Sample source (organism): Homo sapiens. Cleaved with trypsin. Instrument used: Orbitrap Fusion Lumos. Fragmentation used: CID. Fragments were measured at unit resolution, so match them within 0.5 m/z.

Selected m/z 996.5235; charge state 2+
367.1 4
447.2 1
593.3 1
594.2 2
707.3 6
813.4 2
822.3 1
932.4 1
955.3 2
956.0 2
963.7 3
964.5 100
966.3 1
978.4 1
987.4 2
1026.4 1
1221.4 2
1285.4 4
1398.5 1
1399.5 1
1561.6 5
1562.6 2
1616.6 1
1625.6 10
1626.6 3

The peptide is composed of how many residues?
14 residues.

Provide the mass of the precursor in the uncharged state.
It is 1991.032 Da, since (m/z − 1.00728) × 2 gives that value.

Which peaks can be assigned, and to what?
{"447.2": "y2 +AK[TMT6plex]", "594.2": "y3 +F", "707.3": "y4 +I", "822.3": "y5 +D", "1026.4": "y7 +GM[Oxidation]", "1625.6": "y13", "813.4": "y13²⁺", "367.1": "b1 +[TMT6plex]-H", "593.3": "b3 +PE", "966.3": "b7", "1285.4": "b10 +GM[Oxidation]D", "1398.5": "b11 +I", "1616.6": "b13 +FA", "987.4": "precursor-H2O²⁺", "1626.6": "y13 iso1"}

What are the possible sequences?
* [TMT6plex]-HPESNTAGM[Oxidation]DIFAK[TMT6plex] | 0.99

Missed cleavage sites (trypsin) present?
Zero missed sites.

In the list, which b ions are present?
b1, b3, b7, b10, b11 and b13.

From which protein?
Chloride intracellular channel protein 4 (CLIC4, Q9Y696), residues 111 to 124.